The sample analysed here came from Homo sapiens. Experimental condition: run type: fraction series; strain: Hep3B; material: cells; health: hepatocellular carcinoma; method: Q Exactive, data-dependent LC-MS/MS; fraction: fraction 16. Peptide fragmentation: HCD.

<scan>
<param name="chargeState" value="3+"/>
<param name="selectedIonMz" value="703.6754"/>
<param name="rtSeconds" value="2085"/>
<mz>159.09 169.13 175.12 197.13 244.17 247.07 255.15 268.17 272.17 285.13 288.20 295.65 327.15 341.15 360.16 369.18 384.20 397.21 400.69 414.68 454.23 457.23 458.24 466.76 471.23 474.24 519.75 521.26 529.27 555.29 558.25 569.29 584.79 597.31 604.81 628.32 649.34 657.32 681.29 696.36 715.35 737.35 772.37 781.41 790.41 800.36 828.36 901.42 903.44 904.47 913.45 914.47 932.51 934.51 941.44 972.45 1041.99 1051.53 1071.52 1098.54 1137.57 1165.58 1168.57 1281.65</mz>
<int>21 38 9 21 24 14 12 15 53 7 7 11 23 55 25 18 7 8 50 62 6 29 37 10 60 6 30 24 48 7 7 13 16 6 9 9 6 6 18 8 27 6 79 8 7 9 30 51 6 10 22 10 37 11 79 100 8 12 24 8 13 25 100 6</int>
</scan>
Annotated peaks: 159.09: imm. W, 169.13: PV-CO internal, 175.12: y1+, 197.13: PV internal, 255.15: y2-NH3+, 268.17: PVA internal, 272.17: y2+, 285.13: b2+, 341.15: b5++, 384.20: b3+, 397.21: PVAE internal, 414.68: b6++, 454.23: PVAEG internal, 458.24: y4+, 471.23: b7++, 519.75: b8++, 521.26: b4+, 529.27: y5+, 558.25: HC(+57.02)FL internal, 569.29: b9++, 584.79: y11++, 604.81: b10++, 681.29: b5+, 715.35: y6+, 772.37: y7+, 800.36: a6+, 828.36: b6+, 901.42: y8+, 913.45: a7+, 941.44: b7+, 972.45: y9+, 1071.52: y10+, 1137.57: b9+, 1168.57: y11+, 1281.65: y12+
Possible peptides: {"HFVHC(+57.02)FLPVAEGWAGEPR": "confident, 99%"}
Mods: carbamidomethylation on C5
Chemical formula: C98H137N27O24S
Backbone bonds with an ion: 15 of 17
Observed mass: 2108.004 Da
Residues whose order the peaks leave open: H1-F2, G15-E16